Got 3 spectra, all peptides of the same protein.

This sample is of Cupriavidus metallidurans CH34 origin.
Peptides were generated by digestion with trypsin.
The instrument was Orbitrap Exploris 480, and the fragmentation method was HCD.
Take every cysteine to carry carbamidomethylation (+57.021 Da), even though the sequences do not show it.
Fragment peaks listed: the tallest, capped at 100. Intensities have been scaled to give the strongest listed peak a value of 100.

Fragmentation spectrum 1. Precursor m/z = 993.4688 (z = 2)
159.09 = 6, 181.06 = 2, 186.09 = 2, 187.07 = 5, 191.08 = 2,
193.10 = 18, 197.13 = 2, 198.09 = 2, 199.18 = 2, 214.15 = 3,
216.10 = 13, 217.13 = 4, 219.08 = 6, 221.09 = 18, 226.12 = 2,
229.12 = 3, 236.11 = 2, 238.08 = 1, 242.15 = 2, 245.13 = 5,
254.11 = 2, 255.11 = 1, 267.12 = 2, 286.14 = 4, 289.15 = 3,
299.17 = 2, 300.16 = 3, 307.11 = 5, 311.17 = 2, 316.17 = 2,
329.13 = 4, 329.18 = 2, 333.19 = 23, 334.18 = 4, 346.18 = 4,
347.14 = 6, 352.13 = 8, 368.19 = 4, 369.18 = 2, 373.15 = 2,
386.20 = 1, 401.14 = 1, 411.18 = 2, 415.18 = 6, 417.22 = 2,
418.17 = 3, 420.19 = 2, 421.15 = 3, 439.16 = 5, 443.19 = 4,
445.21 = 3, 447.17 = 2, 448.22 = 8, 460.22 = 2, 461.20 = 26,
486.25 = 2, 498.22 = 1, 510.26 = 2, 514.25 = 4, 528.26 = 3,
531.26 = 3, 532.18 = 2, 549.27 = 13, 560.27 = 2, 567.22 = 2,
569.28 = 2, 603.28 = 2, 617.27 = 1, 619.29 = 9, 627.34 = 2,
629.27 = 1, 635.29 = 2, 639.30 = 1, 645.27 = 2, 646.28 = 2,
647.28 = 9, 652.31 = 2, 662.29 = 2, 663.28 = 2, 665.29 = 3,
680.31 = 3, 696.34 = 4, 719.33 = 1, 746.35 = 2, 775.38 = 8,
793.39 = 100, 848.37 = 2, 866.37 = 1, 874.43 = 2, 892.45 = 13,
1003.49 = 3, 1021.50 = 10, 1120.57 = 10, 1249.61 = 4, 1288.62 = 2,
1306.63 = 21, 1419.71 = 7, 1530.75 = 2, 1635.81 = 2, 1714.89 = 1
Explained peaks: y6 = 793.39, int(PFTD) = 461.20, y2 = 333.19, y11 = 1306.63, a2 = 193.10, b2 = 221.09, y4 = 549.27, int(SQ) = 216.10, y7 = 892.45, y8 = 1021.50, y9 = 1120.57, int(PFTDW) = 647.28, y3 = 448.22, y6-H2O = 775.38, b3 = 352.13, y12 = 1419.71, int(MS) = 219.08, int(GEVE) = 415.18, int(MSQ) = 347.14, Imm-W = 159.09, b4 = 439.16, int(PF) = 245.13, int(GE) = 187.07, int(PFT) = 346.18, y5 = 696.34, int(MSQ-H2O) = 329.13, int(GEV) = 286.14, y10 = 1249.61, int(PF-CO) = 217.13, int(EV) = 229.12, b4-H2O = 421.15, y4-H2O = 531.26, b6 = 680.31, y8-H2O = 1003.49, int(QL-CO) = 214.15, int(LGE) = 300.16, int(SQL) = 329.18, int(QL) = 242.15, b6-H2O = 662.29, int(SQ-H2O) = 198.09, b5 = 567.22, int(MS-CO) = 191.08, int(VP) = 197.13, b6-NH3 = 663.28, y11-H2O = 1288.62, y13-NH3 = 1530.75, y2-NH3 = 316.17, a6 = 652.31, int(QLG) = 299.17, int(MSQL) = 460.22, int(SQL-H2O) = 311.17, b8-H2O = 848.37, b8 = 866.37, int(SQLG) = 386.20
Sequences that fit: {"GYMSQLGEVEVPFTDWK": 0.99}

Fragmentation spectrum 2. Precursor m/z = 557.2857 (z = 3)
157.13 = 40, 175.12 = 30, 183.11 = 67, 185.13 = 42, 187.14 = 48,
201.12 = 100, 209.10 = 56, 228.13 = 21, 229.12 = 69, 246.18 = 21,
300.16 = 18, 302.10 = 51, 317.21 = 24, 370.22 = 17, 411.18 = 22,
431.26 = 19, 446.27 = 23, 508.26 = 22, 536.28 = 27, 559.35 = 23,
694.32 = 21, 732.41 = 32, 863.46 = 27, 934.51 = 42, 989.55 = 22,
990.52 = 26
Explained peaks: a2 = 201.12, b2 = 229.12, int(DAD) = 302.10, y7 = 732.41, y10++ = 536.28, y8 = 863.46, y3 = 317.21, y2 = 246.18, y4 = 431.26, b3 = 300.16
Sequences that fit: {"LDADIAHAMMGINAVK": 0.99}

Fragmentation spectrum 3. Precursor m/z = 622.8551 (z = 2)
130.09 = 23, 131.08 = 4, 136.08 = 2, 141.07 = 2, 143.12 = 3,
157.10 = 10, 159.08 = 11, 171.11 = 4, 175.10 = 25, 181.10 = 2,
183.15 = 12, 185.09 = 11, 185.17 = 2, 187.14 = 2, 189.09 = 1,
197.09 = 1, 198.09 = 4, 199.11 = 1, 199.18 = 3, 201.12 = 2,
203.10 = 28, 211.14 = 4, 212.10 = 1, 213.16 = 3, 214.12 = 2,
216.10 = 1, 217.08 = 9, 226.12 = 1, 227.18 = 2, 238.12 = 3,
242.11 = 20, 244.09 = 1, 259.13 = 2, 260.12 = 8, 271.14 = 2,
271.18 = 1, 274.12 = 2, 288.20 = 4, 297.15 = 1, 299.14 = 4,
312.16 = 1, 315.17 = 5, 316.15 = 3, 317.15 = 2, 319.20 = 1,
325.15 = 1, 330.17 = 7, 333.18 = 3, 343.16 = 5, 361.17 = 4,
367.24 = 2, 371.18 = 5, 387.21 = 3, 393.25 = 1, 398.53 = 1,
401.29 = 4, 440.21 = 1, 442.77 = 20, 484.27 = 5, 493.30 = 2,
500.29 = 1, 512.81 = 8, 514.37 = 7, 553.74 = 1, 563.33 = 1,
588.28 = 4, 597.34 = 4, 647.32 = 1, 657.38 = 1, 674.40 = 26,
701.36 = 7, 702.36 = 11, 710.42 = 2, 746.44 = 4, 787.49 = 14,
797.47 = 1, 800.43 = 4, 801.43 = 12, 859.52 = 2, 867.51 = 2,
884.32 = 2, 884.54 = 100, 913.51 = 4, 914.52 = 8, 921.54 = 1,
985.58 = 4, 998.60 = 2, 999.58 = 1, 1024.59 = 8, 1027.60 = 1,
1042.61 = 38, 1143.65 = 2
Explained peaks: y7 = 884.54, y9 = 1042.61, b2 = 203.10, y5 = 674.40, b3-H2O = 242.11, y7++ = 442.77, y6 = 787.49, int(PI-CO) = 183.15, int(TG) = 159.08, b2-H2O = 185.09, y9-H2O++ = 512.81, y9-H2O = 1024.59, b3 = 260.12, y4 = 514.37, b4-H2O = 343.16, int(PI) = 211.14, y8 = 985.58, y2 = 288.20, int(TG-CO) = 131.08, b4 = 361.17, int(TP-CO) = 171.11, y3 = 401.29, int(PICLL) = 597.34, int(ICL) = 387.21, int(LL-CO) = 199.18, a4 = 333.18, y7-NH3 = 867.51, y10 = 1143.65, y8++ = 493.30, int(TG-H2O) = 141.07, int(LL) = 227.18, int(IC) = 274.12, int(TP-H2O) = 181.10, int(ICLL) = 500.29, b5-H2O = 440.21, y5-NH3 = 657.38, int(TP) = 199.11, y2-NH3 = 271.18
Sequences that fit: {"TTGTPICLLIR": 0.99}

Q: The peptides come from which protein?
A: Chorismate synthase (aroC, Q1LPA2).

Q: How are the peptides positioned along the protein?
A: TTGTPICLLIR (76-86), GYMSQLGEVEVPFTDWK (155-171), LDADIAHAMMGINAVK (226-241).

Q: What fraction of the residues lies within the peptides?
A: 44 of 369 residues, which is 12%.